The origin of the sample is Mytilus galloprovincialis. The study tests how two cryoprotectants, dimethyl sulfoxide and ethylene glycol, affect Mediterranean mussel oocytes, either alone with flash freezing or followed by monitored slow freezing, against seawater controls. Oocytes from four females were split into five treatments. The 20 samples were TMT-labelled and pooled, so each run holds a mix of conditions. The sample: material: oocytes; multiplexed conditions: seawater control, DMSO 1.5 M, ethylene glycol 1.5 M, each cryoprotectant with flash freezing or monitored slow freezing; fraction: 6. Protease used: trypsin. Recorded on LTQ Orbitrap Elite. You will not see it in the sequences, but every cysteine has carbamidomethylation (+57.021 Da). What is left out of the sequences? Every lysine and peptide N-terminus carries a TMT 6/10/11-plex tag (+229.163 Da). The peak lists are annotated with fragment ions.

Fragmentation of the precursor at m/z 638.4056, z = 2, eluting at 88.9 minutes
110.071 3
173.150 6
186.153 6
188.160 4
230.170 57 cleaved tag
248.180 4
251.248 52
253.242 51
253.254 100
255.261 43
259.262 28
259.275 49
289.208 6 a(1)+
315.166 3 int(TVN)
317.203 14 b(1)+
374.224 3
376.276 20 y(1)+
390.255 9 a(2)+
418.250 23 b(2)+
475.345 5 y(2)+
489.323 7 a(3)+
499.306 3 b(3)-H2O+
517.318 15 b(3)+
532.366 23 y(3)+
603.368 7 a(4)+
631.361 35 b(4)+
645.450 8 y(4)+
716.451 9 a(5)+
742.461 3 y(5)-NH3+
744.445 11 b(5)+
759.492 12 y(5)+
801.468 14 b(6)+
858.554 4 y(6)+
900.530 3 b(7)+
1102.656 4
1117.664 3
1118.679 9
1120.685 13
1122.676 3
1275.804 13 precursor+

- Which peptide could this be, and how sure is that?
  STVNIGVK
ID confidence: confident, 99%

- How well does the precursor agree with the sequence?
  Calculated m/z 638.4055 implies an error of +0.2 ppm.

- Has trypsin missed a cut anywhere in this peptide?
  Missed sites: 0.

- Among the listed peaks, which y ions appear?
  y1, y2, y3, y4, y5 and y6.

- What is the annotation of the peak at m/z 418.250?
  That peak, m/z 418.250, is b(2)+: the first 2 residues (ST), charge 1+.